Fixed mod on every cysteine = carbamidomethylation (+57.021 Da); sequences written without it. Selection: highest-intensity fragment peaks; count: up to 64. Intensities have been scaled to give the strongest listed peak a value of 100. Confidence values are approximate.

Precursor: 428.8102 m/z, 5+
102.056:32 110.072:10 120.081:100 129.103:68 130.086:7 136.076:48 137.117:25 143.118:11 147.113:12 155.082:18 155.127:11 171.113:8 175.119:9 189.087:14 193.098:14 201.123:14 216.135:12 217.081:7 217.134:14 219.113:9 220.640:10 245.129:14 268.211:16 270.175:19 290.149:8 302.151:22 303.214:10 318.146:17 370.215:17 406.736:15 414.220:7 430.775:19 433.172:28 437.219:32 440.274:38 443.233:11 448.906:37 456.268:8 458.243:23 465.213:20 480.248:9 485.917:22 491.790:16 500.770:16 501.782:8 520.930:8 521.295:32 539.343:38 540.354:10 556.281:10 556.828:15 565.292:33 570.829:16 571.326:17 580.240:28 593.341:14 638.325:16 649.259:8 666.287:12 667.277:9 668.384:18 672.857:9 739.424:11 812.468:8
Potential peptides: {"FPGYDSESKEFNAEVHRK": 0.98}
PTMs: none | Elemental formula: C95H138N26O31 | Precursor mass error: +5.8 ppm | Matched intensity: 66% | Backbone bonds with an ion: 14 of 17 | Residues the ladder does not order: F1-P2, S8-K9, F11-N12
Ion assignments: {"y1": 147.113, "y2": 303.214, "y3": 440.274, "y3(2+)": 220.640, "y4": 539.343, "y4(2+)": 270.175, "y5": 668.384, "y6": 739.424, "y6(2+)": 370.215, "y8(2+)": 500.770, "y9(2+)": 565.292, "y11(2+)": 672.857, "y11(3+)": 448.906, "y13(3+)": 520.930, "b2": 245.129, "b3": 302.151, "b4": 465.213, "b5": 580.240, "b6": 667.277, "y1-H2O": 129.103, "y1-NH3": 130.086, "y9-H2O(2+)": 556.281, "b6-H2O": 649.259, "a2": 217.134, "a4": 437.219, "internal PG": 155.082, "internal SE-CO": 189.087, "internal SK": 216.135, "internal SE": 217.081, "internal PGY": 318.146, "internal PGYD": 433.172, "imm(E)": 102.056, "imm(H)": 110.072, "imm(F)": 120.081, "imm(Y)": 136.076}

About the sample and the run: Sample from Homo sapiens. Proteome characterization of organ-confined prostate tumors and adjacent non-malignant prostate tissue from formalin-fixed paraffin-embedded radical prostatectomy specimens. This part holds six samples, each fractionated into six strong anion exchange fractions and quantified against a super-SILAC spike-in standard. Experimental condition: material: prostate tissue, FFPE radical prostatectomy; extract: whole cell protein extract, FASP digest; method: super-SILAC spike-in, SAX fractionation, Q Exactive. enzyme=trypsin. Ion dissociation was performed by HCD.